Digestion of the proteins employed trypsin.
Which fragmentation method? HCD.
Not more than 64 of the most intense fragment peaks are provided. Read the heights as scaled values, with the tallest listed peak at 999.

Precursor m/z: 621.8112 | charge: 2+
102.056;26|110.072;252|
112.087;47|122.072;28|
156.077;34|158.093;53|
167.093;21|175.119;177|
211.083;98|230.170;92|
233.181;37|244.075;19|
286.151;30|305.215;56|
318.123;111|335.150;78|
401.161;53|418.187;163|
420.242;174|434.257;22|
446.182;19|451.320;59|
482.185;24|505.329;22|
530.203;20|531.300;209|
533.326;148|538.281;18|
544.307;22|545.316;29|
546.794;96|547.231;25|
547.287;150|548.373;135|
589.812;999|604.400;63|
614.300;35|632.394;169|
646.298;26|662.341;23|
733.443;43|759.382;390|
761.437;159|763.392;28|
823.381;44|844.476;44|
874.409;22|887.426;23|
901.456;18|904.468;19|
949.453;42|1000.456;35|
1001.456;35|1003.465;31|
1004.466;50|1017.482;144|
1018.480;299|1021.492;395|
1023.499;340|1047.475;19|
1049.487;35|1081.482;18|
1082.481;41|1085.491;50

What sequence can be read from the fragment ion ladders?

Precursor at m/z 621.8112 and 2+, hence neutral mass 1241.608 Da.

The y-ion series, read from the C-terminus, with a start of 19.018 (water plus a proton):
y1 175.119: +156.101 = R
y2 335.150: +160.031 = C(+57.02)
y3 482.185: +147.035 = M(+15.99)
y ion 823.381: +341.196 = an unresolved gap
From: last y ion; to: whole peptide (MH+); difference: 419.23 = D with the terminal +304.21

b series read N-terminus first; origin at a proton (1.007):
b1 420.242: +419.235 = D with the terminal +304.21
b2 533.326: +113.084 = L/I
b3 632.394: +99.068 = V
b4 761.437: +129.043 = E
From the last b ion to the whole peptide (MH+ - H2O): 463.17 = an unresolved gap

matched_peptide = [TMTpro]-DLVEM[Oxidation]C[Carbamidomethyl]R; calculated_mass = 1241.607 Da. These steps cannot tell L from I.

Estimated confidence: 0.99
Annotation: y1+ 175.119, y2+ 335.150, y3+ 482.185, y6+ 823.381, b1+ 420.242, b2+ 533.326, b3+ 632.394, b4+ 761.437, y1-NH3+ 158.093, y2-NH3+ 318.123, y3-CH4SO+ 418.187, y4-CH4SO+ 547.231, y5-CH4SO+ 646.298, y6-CH4SO+ 759.382, b5-CH4SO+ 844.476, a2+ 505.329, a3+ 604.400, a4+ 733.443, prec-CH4SO++ 589.812, imm(E) 102.056, imm(R-NH3) 112.087, whole tag 305.215